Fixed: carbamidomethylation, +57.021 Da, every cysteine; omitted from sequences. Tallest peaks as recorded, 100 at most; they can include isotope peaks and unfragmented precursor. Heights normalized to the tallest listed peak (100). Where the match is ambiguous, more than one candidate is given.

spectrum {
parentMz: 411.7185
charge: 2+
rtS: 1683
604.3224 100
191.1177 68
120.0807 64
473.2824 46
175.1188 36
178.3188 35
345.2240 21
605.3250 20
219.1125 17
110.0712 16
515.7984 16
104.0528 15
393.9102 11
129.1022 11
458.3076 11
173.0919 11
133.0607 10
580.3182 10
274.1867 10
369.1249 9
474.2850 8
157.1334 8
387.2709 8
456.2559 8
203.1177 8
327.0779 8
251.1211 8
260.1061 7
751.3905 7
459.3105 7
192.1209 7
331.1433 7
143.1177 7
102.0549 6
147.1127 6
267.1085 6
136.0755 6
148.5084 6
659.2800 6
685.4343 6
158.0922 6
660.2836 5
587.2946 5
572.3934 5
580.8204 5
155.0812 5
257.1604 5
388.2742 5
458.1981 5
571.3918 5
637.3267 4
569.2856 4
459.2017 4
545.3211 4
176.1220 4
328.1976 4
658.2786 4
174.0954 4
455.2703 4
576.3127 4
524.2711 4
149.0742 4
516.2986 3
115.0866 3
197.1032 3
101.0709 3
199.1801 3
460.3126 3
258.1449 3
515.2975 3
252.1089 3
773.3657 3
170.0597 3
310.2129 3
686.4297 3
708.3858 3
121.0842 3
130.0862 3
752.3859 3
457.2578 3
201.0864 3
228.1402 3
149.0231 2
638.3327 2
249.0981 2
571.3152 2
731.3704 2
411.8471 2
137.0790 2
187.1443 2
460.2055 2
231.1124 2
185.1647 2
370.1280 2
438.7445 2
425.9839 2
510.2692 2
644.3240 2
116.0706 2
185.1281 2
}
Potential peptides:
* AFMQAVR (0.99)
Modifications: none
Elemental formula: C36H59N11O9S
Error: +0.8 ppm
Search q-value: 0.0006
Measured neutral mass: 821.422 Da
Peaks accounted for:
175.12 y1
274.19 y2
345.22 y3
473.28 y4
604.32 y5
751.39 y6
219.11 b2
158.09 y1-NH3
257.16 y2-NH3
328.20 y3-NH3
455.27 y4-H2O
456.26 y4-NH3
587.29 y5-NH3
191.12 a2
260.11 int MQ
331.14 int MQA
101.07 immonium Q
104.05 immonium M
120.08 immonium F
121.08 immonium F M+1
176.12 y1 M+1
192.12 a2 M+1
457.26 y4-NH3 M+1
474.29 y4 M+1
605.33 y5 M+1
Probably co-isolated: AEGREDIAIVR (3+, m/z 410.23): b2 201.09, y3 387.27, y4 458.31, y5 571.39, b6 658.28

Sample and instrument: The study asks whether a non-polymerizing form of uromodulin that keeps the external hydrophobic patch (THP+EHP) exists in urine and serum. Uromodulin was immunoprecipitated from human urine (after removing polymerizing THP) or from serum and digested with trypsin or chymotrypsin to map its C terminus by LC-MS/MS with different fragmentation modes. Sample details: organism: Homo sapiens; method: Orbitrap Fusion Lumos, trypsin digest, EThcD. Proteins were cut into peptides with trypsin. MS/MS fragmentation: HCD.